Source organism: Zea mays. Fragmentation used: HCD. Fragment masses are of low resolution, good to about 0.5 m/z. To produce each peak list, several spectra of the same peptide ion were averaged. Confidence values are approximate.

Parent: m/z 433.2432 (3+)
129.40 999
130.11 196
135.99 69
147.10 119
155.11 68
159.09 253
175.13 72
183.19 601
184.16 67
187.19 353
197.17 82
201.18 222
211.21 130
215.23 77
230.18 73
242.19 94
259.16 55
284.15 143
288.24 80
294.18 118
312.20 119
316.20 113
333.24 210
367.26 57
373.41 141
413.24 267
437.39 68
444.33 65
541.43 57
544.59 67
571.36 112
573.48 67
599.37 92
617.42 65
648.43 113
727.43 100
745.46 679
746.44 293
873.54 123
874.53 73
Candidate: PITLKPGEEWK
Match probability: 99%
Modifications: none
Elemental formula: C61H96N14O17
Theoretical neutral mass: 1296.7078 Da
Intensity explained: 51%
Backbone bonds with an ion: 7 of 10
Assigned peaks:
129.40 999 unknown
130.11 196 y1-NH3
135.99 69 unknown
147.10 119 y1
155.11 68 unknown
159.09 253 imm(W)
175.13 72 unknown
183.19 601 a2
184.16 67 unknown
187.19 353 unknown
197.17 82 unknown
201.18 222 unknown
211.21 130 b2
215.23 77 unknown
230.18 73 unknown
242.19 94 unknown
259.16 55 unknown
284.15 143 unknown
288.24 80 unknown
294.18 118 b3-H2O
312.20 119 b3
316.20 113 unknown
333.24 210 y2
367.26 57 unknown
373.41 141 y6++
413.24 267 unknown
437.39 68 y7++
444.33 65 y3-H2O
541.43 57 unknown
544.59 67 y9++
571.36 112 unknown
573.48 67 unknown
599.37 92 unknown
617.42 65 unknown
648.43 113 y5
727.43 100 y6-H2O
745.46 679 y6
746.44 293 y6 isotope
873.54 123 y7
874.53 73 y7 isotope